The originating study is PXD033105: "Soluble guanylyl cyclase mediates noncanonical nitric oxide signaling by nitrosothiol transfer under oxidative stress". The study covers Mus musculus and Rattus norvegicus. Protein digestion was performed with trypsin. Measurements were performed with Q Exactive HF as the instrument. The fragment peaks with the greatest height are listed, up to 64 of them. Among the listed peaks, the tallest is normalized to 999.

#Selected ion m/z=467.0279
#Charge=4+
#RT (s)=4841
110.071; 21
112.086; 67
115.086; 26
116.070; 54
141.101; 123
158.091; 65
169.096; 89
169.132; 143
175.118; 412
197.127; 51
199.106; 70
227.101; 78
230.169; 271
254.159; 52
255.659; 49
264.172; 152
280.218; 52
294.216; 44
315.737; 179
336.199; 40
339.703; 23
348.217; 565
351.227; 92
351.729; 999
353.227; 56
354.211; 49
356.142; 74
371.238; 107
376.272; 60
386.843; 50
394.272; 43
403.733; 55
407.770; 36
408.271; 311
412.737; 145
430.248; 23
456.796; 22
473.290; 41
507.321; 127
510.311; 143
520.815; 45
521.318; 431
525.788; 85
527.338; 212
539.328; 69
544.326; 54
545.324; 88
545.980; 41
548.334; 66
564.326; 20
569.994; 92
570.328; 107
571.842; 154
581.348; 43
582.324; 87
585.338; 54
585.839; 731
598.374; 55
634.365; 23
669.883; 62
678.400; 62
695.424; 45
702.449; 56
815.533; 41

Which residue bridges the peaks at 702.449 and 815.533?
The gap is 113.084, which matches leucine or isoleucine (L/I), residue mass 113.084.

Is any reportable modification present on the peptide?
Yes, the peptide carries a TMT 6/10/11-plex tag on the N-terminus and a TMT 6/10/11-plex tag on K1.

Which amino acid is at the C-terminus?
It is arginine (R).

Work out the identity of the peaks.
175.12 is y1, 527.34 is y4, 264.17 is y4++, 598.37 is y5, 695.42 is y6, 348.22 is y6++, 412.74 is y7++, 525.79 is y9++, 582.32 is y10++, 294.22 is b1++, 702.45 is b2, 351.73 is b2++, 815.53 is b3, 408.27 is b3++, 456.80 is b4++, 521.32 is b5++, 585.84 is b6++, 634.37 is b7++, 669.88 is b8++, 564.33 is b11+++, 158.09 is y1-NH3, 510.31 is y4-NH3, 255.66 is y4-NH3++, 581.35 is y5-NH3, 678.40 is y6-NH3, 339.70 is y6-NH3++, 403.73 is y7-H2O++, 141.10 is int PA-CO, 169.10 is int PA, 169.13 is int PV-CO, 197.13 is int PV, 199.11 is int PE-CO, 227.10 is int PE, 353.23 is int PVR, 356.14 is int PEE, 112.09 is imm. R-NH3, 230.17 is intact tag

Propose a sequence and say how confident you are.
[TMT6plex]-K[TMT6plex]DLPEEPAPVRR [0.99]

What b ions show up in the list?
b1, b2, b3, b4, b5, b6, b7, b8 and b11.